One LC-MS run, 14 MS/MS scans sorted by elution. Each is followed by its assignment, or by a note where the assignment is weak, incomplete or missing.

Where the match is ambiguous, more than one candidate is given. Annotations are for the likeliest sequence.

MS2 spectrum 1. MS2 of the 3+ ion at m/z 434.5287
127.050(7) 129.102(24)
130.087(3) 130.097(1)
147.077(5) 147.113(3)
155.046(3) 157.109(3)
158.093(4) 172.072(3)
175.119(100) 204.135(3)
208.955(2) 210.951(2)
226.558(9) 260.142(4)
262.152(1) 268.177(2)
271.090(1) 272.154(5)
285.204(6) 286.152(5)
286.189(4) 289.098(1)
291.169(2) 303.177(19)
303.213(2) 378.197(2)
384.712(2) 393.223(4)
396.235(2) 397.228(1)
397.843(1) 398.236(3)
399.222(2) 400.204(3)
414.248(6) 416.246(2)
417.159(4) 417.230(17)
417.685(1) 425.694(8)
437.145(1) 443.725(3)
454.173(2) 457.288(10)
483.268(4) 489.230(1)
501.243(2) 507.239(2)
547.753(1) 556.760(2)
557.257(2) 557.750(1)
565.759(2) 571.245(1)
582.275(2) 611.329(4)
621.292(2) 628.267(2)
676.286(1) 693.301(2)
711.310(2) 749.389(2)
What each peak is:
ion	m/z
y1	147.113
y2	204.135
y3	291.169
y4	378.197
y5	507.239
y6	621.292
y7	749.389
y8²⁺	443.725
y9²⁺	501.243
y10²⁺	565.759
b2	172.072
y1-H2O	129.102
y1-NH3	130.087
y5-H2O	489.230
y10-H2O²⁺	556.760
b2-NH3	155.046
b8-NH3²⁺	454.173
y10-H2O²⁺ M+1	557.257
Call: GNEDHKNESSGK
Certainty: 90%

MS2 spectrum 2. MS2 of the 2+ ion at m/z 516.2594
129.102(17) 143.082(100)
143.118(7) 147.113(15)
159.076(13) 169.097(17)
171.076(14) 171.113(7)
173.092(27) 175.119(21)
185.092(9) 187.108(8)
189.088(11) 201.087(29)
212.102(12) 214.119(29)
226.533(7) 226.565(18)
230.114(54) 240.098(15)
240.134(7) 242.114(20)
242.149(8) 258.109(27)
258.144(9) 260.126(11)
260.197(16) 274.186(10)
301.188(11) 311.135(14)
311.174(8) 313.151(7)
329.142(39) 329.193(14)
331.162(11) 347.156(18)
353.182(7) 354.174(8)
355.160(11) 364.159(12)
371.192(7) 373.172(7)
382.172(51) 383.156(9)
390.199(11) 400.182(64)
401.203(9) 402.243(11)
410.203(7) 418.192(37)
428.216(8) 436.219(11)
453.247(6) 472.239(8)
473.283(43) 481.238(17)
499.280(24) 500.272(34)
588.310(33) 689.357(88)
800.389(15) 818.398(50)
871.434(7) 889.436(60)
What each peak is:
ion	m/z
y1	175.119
y2	274.186
y3	402.243
y4	473.283
y5	588.310
y6	689.357
y7	818.398
y8	889.436
b2	143.082
b3	214.119
y7-H2O	800.389
y8-H2O	871.434
y8-H2O²⁺	436.219
internal AAET	373.172
Call: AAAETDAQVR
Certainty: 99%

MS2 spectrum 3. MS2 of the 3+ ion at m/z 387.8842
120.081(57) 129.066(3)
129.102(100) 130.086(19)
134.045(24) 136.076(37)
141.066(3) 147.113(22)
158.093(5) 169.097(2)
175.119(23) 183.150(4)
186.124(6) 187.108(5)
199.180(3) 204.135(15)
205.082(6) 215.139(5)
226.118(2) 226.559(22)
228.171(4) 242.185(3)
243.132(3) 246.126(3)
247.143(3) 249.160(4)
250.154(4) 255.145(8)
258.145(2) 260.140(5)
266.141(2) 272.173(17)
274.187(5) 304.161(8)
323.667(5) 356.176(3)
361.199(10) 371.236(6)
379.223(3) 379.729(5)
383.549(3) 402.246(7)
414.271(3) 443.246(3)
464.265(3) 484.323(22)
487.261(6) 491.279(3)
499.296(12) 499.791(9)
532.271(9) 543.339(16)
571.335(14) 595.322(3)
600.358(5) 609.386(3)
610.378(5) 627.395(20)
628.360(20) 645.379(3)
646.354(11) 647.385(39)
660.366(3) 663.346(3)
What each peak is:
ion	m/z
y1	175.119
y2	274.187
y3	402.246
y4	499.296
y4²⁺	250.154
y7²⁺	443.246
y8²⁺	499.791
b5	663.346
y1-NH3	158.093
y8-NH3²⁺	491.279
b5-NH3²⁺	323.667
a2	249.160
imm Y	136.076
Call: YIRETPQVR
Certainty: 95%

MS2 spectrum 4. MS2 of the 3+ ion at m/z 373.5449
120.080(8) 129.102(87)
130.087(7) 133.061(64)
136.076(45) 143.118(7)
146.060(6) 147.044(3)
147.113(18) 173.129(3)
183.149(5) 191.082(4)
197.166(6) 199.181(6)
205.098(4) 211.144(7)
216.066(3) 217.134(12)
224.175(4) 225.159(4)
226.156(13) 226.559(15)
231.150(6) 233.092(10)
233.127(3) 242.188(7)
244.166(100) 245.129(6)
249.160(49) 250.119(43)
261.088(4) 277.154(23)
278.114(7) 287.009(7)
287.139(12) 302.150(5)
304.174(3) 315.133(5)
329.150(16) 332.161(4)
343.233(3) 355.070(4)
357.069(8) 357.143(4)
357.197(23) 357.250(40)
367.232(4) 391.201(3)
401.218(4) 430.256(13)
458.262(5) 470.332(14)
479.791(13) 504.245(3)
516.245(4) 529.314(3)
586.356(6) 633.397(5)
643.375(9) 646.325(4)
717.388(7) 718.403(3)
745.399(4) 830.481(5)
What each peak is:
ion	m/z
y1	133.061
b2	242.188
b3	343.233
b4	458.262
b5	586.356
b7	830.481
y5-NH3	516.245
b2-H2O	224.175
b2-NH3	225.159
imm F	120.080
Call: KLTDKPFGVN
Certainty: 90%

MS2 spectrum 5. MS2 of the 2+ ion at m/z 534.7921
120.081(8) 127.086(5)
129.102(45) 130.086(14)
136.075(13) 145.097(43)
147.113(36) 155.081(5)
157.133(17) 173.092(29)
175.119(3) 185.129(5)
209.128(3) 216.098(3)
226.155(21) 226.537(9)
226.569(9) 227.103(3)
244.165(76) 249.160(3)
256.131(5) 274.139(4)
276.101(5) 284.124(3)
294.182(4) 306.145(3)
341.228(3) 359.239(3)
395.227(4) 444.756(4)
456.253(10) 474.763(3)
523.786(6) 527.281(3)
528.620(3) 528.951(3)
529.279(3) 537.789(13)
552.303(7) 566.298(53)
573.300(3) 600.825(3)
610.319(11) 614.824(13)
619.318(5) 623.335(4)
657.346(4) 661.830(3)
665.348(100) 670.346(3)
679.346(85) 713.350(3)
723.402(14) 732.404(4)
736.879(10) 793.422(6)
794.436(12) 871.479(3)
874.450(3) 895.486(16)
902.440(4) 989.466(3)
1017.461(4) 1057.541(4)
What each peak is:
ion	m/z
y1	147.113
y2	294.182
y3	395.227
y5	610.319
y6	723.402
y7	794.436
y8	895.486
b2	173.092
b3	274.139
y1-H2O	129.102
y1-NH3	130.086
y9-H2O²⁺	474.763
b2-H2O	155.081
b3-H2O	256.131
a2	145.097
imm F	120.081
Call: TATAINTTFK as its M+1 isotope
Certainty: 99%

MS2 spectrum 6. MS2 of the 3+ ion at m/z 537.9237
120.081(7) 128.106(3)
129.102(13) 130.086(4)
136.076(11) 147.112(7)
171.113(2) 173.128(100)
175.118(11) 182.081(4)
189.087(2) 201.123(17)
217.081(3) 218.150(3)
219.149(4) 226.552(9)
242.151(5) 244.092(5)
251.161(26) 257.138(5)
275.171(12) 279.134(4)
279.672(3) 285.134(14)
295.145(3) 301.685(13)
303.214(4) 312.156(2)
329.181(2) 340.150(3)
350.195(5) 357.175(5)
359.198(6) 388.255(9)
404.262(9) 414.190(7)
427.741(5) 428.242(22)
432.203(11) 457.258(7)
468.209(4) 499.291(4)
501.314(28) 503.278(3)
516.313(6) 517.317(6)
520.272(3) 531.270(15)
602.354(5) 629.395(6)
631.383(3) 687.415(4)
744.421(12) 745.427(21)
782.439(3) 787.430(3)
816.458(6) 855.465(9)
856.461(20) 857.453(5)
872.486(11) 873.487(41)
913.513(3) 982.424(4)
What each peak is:
ion	m/z
y1	175.118
y2	303.214
y3	404.262
y4	501.314
y4²⁺	251.161
y5²⁺	301.685
y6²⁺	359.198
y9	982.424
b2	285.134
b3	432.203
b4	531.270
y6-H2O²⁺	350.195
b3-H2O	414.190
a2	257.138
a4	503.278
imm F	120.081
Call: HFFVVGGC[+47.9847]DTPTKR
Certainty: 85%

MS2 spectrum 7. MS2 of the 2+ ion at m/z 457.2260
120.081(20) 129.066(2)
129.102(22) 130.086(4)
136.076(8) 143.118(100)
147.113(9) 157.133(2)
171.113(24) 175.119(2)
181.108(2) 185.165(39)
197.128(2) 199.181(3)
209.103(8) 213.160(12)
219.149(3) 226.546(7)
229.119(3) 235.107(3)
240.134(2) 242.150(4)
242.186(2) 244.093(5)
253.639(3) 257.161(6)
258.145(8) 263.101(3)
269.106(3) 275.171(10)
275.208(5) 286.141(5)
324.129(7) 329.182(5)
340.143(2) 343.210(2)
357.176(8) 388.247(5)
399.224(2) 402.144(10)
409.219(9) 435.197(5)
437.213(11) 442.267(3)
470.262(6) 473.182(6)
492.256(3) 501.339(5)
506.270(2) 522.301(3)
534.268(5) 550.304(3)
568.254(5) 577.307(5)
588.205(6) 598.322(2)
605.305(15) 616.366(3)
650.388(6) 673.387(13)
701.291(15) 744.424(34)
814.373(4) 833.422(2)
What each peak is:
ion	m/z
y3	402.144
y4	473.182
y5	588.205
y6	701.291
y7	814.373
b2	213.160
a2	185.165
Call: VLLDAHMD
Certainty: 85%

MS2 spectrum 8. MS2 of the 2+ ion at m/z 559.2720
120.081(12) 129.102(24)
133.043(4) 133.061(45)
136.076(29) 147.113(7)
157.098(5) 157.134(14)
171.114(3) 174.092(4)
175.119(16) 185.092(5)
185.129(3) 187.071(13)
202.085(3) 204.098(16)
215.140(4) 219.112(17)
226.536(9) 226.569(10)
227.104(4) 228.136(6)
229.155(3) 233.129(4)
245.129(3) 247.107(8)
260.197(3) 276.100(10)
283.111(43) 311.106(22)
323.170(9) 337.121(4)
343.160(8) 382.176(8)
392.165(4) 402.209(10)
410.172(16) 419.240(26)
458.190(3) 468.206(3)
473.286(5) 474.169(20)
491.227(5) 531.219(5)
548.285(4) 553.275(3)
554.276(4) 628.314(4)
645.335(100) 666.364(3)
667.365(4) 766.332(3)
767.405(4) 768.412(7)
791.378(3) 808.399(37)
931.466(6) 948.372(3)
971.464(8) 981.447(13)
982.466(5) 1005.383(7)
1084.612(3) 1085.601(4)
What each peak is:
ion	m/z
y1	133.061
y2	204.098
b2	228.136
b3	343.160
y2-NH3	187.071
Call: LNDLDETIAN
Certainty: 40%

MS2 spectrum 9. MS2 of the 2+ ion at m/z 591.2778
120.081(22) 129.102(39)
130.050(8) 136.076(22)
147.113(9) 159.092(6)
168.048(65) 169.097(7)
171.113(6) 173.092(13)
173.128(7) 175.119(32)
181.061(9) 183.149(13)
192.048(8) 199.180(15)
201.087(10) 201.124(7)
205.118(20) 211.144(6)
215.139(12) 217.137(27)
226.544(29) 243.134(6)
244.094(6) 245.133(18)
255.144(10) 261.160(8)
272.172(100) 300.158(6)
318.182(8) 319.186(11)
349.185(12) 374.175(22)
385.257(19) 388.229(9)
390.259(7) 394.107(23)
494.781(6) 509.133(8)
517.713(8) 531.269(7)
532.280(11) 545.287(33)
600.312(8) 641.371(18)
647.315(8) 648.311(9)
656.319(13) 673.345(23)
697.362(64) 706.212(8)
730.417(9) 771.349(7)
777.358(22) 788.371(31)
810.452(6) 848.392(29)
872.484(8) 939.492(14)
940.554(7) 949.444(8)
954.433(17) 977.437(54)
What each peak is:
ion	m/z
y2	205.118
b5	648.311
b6	777.358
b7	848.392
b8	977.437
b2-NH3	169.097
a8	949.444
imm F	120.081
imm W	159.092
Call: KGEWFEAEVS
Certainty: 75%

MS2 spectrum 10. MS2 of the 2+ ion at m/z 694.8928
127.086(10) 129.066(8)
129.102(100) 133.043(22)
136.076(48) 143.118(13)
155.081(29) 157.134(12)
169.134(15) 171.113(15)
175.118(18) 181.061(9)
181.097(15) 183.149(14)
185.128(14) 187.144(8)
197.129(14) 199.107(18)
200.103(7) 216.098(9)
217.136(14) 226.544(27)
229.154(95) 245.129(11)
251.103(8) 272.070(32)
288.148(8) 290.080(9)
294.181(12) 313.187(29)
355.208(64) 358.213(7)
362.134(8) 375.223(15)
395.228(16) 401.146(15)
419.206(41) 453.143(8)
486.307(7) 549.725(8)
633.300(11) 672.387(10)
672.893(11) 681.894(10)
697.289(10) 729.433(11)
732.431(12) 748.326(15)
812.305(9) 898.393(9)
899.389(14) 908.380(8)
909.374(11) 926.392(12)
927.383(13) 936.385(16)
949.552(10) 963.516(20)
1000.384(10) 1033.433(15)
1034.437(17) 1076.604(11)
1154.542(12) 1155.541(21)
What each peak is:
ion	m/z
y3	375.223
y6	732.431
y9	963.516
y10	1076.604
b2	185.128
b3	313.187
a2	157.134
Call: LAQLSGSPFLKVE
Certainty: 75%

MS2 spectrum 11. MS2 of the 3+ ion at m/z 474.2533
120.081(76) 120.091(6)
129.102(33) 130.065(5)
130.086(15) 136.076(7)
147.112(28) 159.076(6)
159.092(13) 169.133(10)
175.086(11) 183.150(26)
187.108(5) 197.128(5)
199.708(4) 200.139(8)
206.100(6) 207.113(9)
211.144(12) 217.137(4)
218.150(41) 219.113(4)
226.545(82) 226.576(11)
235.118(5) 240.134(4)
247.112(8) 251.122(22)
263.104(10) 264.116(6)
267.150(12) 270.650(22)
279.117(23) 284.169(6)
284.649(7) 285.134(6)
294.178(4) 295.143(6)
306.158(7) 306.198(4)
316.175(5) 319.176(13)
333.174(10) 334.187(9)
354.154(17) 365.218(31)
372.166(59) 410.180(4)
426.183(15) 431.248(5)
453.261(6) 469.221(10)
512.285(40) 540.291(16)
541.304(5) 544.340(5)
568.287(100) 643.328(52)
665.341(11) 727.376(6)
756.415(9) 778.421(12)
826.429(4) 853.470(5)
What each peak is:
ion	m/z
y1	147.112
y2	218.150
y3	365.218
y4	512.285
y5	643.328
y6	756.415
y7	853.470
b3	372.166
b4	469.221
b4²⁺	235.118
b5	568.287
b5²⁺	284.649
b6	665.341
b6²⁺	333.174
b7	778.421
y1-H2O	129.102
y1-NH3	130.086
y2-H2O	200.139
b3-H2O	354.154
a2	207.113
a5	540.291
internal PV-CO	169.133
internal PI-CO	183.150
internal PV	197.128
internal PI	211.144
internal FA	219.113
internal MF-CO	251.122
internal FF-CO	267.150
internal MF	279.117
internal FH	285.134
internal FF	295.143
internal HPV	334.187
internal MFF	426.183
imm F	120.081
Call: SFHPVPIMFFAK
Certainty: 99%

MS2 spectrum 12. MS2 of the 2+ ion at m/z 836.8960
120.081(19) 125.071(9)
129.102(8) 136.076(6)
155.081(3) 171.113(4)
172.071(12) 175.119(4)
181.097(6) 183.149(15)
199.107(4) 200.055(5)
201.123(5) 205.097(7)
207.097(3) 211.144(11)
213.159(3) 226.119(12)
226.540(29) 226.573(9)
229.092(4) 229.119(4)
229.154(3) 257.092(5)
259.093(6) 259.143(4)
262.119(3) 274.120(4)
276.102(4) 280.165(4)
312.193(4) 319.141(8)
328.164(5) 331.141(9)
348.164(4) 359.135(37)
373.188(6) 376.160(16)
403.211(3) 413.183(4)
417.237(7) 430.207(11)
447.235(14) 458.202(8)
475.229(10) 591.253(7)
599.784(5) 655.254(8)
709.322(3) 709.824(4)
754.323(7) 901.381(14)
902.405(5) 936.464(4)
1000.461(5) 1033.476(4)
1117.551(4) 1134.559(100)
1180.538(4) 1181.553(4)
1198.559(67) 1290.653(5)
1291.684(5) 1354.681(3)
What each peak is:
ion	m/z
y5	655.254
y6	754.323
y7	901.381
y8	1000.461
y10	1198.559
y10²⁺	599.784
b2	172.071
b3	319.141
b4	376.160
b5	475.229
y5-CH4SO	591.253
y8-CH4SO	936.464
y10-CH4SO	1134.559
y10-H2O	1180.538
y12-CH4SO	1290.653
b4-NH3	359.135
b5-NH3	458.202
a4	348.164
a5	447.235
imm F	120.081
Call: GNFGVPTVFVSM[+15.9949]MRD
Certainty: 55%
Could also be: GNFGVPTVFVSMM[+15.9949]RD, 40%
The peaks do not settle the modification site.

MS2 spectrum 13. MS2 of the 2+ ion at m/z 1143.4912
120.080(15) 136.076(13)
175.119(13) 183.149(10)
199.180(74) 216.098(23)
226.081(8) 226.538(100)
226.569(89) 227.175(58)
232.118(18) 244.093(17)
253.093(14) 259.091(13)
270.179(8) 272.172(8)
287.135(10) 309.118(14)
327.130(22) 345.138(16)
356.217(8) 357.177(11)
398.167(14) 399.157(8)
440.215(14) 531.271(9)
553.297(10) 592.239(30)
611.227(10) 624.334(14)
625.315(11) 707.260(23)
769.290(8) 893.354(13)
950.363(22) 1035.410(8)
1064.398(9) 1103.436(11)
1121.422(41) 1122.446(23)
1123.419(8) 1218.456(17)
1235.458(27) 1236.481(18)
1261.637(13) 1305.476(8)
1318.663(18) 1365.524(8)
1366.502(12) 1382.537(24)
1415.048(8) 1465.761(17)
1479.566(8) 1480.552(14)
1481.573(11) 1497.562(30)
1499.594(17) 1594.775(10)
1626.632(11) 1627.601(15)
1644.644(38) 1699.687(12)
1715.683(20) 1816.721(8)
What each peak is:
ion	m/z
y5	592.239
y6	707.260
y7	893.354
y8	950.363
y9	1064.398
y10	1121.422
y11	1235.458
y12	1382.537
y13	1497.562
y14	1644.644
y15	1715.683
y16	1816.721
b2	227.175
b3	356.217
y10-H2O	1103.436
y11-NH3	1218.456
y12-NH3	1365.524
y13-H2O	1479.566
y13-NH3	1480.552
y14-H2O	1626.632
y14-NH3	1627.601
b5-H2O	553.297
b6-H2O	624.334
b6-NH3	625.315
a2	199.180
internal NT	216.098
internal EN-H2O	226.081
internal EN	244.093
internal DH	253.093
internal NTA	287.135
internal ENT-H2O	327.130
internal ENT	345.138
internal LEN	357.177
imm F	120.080
imm Y	136.076
Call: LLENTAFDFNGNGWDHDTGY
Certainty: 99%

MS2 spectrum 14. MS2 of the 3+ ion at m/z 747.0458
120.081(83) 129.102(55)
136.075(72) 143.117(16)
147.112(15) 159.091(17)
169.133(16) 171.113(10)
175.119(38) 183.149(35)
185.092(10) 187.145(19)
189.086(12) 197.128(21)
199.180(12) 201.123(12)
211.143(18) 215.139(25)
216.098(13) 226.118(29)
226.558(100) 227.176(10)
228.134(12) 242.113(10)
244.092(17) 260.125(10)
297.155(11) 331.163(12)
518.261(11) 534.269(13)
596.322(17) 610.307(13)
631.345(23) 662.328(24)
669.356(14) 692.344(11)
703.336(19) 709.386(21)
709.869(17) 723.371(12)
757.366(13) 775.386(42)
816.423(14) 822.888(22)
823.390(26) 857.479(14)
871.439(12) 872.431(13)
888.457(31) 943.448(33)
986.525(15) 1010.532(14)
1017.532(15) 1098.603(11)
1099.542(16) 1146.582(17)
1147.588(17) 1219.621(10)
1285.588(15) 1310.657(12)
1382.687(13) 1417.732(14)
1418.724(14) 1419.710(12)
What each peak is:
ion	m/z
y1	175.119
y4	534.269
y5	662.328
y8	1017.532
y9	1146.582
b4	518.261
b5	631.345
imm Y	136.075
y9 M+1	1147.588
Call: M[+15.9949]KELIPQ[+0.9840]AYEELIQIMDR as its M+2 isotope
Certainty: 55%
Could also be: M[+15.9949]KELIPQAYEELIQIMDR as its M+3 isotope, 10%
The extra dalton could be deamidation or an isotope peak.

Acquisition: The sample was sourced from Fervidobacterium pennivorans DSM 9078. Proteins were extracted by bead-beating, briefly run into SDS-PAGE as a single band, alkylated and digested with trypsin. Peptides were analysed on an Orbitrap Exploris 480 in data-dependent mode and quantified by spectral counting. Sample conditions: strain: DSM 9078; genome: CP003260. Enzymatic digestion was performed using trypsin. The data come from Orbitrap Exploris 480.